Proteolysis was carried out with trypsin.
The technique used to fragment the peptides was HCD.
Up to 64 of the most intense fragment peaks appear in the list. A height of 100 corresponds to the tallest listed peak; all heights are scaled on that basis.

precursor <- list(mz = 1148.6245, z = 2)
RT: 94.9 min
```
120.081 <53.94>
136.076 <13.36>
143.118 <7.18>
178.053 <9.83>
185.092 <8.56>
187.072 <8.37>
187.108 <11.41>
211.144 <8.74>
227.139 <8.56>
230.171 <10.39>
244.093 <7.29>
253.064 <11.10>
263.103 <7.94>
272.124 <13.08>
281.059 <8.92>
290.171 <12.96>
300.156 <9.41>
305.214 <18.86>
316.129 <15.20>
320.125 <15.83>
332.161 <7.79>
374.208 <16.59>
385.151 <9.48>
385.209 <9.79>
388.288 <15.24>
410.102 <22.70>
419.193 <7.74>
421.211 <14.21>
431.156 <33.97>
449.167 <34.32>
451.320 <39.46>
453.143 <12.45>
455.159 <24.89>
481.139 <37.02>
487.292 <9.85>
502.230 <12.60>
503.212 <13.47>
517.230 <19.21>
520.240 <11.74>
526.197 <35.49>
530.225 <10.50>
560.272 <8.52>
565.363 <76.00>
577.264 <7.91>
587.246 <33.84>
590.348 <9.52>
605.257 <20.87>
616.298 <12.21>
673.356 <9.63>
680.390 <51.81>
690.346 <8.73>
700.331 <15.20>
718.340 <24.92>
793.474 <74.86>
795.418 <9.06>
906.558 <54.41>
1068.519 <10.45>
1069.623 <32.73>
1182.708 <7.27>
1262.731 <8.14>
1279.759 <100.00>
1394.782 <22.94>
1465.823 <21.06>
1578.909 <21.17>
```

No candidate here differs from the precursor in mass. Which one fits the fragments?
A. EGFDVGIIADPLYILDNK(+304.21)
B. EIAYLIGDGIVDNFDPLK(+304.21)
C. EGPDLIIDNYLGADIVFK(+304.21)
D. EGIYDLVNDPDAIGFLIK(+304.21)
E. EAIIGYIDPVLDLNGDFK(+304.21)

It is A, EGFDVGIIADPLYILDNK(+304.21).

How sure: confident, 99%
Peak assignments: 120.081 [imm(F)], 136.076 [imm(Y)], 187.072 [b2], 211.144 [internal-PL], 263.103 [internal-FD], 272.124 [internal-DVG], 300.156 [internal-IAD], 305.214 [intact tag], 316.129 [b3-H2O], 320.125 [internal-GFD], 374.208 [internal-PLY], 385.209 [internal-DVGI], 419.193 [internal-GFDV], 431.156 [b4-H2O], 449.167 [b4], 451.320 [y1], 487.292 [internal-PLYI], 530.225 [b5-H2O], 565.363 [y2], 577.264 [a6], 587.246 [b6-H2O], 605.257 [b6], 680.390 [y3], 690.346 [a7], 700.331 [b7-H2O], 718.340 [b7], 793.474 [y4], 906.558 [y5], 1069.623 [y6], 1182.708 [y7], 1262.731 [y8-NH3], 1279.759 [y8], 1394.782 [y9], 1465.823 [y10], 1578.909 [y11]